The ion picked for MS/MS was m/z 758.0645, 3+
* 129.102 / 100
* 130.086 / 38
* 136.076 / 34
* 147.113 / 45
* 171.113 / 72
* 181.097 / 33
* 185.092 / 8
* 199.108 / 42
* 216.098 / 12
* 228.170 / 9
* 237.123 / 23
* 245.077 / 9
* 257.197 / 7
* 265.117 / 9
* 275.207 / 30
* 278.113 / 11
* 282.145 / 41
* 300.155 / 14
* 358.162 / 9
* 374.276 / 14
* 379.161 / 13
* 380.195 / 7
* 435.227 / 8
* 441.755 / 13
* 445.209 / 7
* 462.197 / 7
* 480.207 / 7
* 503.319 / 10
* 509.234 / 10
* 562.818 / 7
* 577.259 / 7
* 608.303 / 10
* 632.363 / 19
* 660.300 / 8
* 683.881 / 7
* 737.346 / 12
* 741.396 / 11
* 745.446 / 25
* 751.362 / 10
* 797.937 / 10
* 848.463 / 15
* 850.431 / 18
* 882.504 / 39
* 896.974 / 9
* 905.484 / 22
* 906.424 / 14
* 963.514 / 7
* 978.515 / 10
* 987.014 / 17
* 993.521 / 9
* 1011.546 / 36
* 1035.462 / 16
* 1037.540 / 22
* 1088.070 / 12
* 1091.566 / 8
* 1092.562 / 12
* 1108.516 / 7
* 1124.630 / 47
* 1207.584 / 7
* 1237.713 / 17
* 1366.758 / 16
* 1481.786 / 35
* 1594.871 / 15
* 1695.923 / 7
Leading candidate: PTTYNTLDEILEHLEEVKK
Certainty: secure, 99%
Calculated monoisotopic mass: 2271.1634 Da; Mass error: +3.6 ppm; Matched intensity: 89%; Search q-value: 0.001; Measured neutral mass: 2271.172 Da; Peptide ends: one end was not made by the enzyme; Order not fixed by the main ion series: none
Assignments: [(147.11, "y(1)"), (275.21, "y(2)"), (374.28, "y(3)"), (503.32, "y(4)"), (632.36, "y(5)"), (745.45, "y(6)"), (882.50, "y(7)"), (441.76, "y(7)(2+)"), (1011.55, "y(8)"), (1124.63, "y(9)"), (562.82, "y(9)(2+)"), (1237.71, "y(10)"), (1366.76, "y(11)"), (683.88, "y(11)(2+)"), (1481.79, "y(12)"), (741.40, "y(12)(2+)"), (1594.87, "y(13)"), (797.94, "y(13)(2+)"), (1695.92, "y(14)"), (848.46, "y(14)(2+)"), (905.48, "y(15)(2+)"), (987.01, "y(16)(2+)"), (1037.54, "y(17)(2+)"), (1088.07, "y(18)(2+)"), (199.11, "b(2)"), (300.16, "b(3)"), (577.26, "b(5)"), (906.42, "b(8)"), (1035.46, "b(9)"), (129.10, "y(1)-H2O"), (130.09, "y(1)-NH3"), (257.20, "y(2)-H2O"), (896.97, "y(15)-NH3(2+)"), (181.10, "b(2)-H2O"), (282.15, "b(3)-H2O"), (445.21, "b(4)-H2O"), (660.30, "b(6)-H2O"), (171.11, "a(2)"), (216.10, "int. NT"), (228.17, "int. VK"), (237.12, "int. TY-CO"), (245.08, "int. DE"), (265.12, "int. TY"), (278.11, "int. YN"), (358.16, "int. LDE"), (379.16, "int. TYN"), (380.20, "int. LEH"), (480.21, "int. TTYN"), (509.23, "int. EHLE"), (136.08, "imm Y")]

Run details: Experimental condition: organism: Metallosphaera javensis; material: whole cells; treatment: none (host monoculture). Protease used: trypsin. Instrument: Orbitrap Exploris 480, HCD.